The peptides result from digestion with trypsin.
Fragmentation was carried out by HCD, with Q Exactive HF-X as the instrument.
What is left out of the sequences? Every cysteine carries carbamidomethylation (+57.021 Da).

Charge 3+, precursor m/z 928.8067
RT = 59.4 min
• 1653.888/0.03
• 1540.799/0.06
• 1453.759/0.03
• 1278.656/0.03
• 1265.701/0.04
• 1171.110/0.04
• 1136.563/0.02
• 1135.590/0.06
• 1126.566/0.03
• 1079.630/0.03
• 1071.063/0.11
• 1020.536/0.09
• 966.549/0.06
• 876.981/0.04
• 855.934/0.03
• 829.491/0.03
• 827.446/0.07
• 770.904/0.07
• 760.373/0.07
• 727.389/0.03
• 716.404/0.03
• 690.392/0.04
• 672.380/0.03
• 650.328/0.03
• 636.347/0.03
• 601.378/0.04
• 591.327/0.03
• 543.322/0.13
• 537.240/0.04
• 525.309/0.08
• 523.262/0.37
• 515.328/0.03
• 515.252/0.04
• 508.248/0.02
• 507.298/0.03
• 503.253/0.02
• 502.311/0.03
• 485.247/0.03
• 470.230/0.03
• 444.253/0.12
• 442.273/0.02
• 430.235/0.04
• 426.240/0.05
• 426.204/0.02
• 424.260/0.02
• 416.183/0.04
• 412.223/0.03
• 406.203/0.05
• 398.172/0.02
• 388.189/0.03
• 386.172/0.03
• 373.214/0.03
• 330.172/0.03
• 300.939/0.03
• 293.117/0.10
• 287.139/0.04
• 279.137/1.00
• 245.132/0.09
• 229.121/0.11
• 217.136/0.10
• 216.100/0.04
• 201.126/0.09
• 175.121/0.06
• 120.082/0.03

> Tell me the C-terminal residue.
Residue: arginine (R).

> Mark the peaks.
| m/z | ion |
|---|---|
| 175.12 | y1+ |
| 201.13 | a2+ |
| 229.12 | b2+ |
| 287.14 | int TNA |
| 330.17 | b3+ |
| 416.18 | int ETNA |
| 426.20 | b4-H2O+ |
| 502.31 | y4+ |
| 515.25 | b5+ |
| 601.38 | y5+ |
| 716.40 | y6+ |
| 727.39 | y13++ |
| 770.90 | y14++ |
| 827.45 | y15++ |
| 829.49 | y7+ |
| 876.98 | y16++ |
| 966.55 | y8+ |
| 1020.54 | y19++ |
| 1071.06 | y20++ |
| 1079.63 | y9+ |
| 1135.59 | y21++ |
| 1171.11 | y22++ |
| 1265.70 | y11+ |
| 1278.66 | y24++ |
| 1453.76 | y13+ |
| 1540.80 | y14+ |
| 1653.89 | y15+ |

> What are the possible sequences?
VETNAETGETVISGMGELHLDVLVDR
Confidence: 99%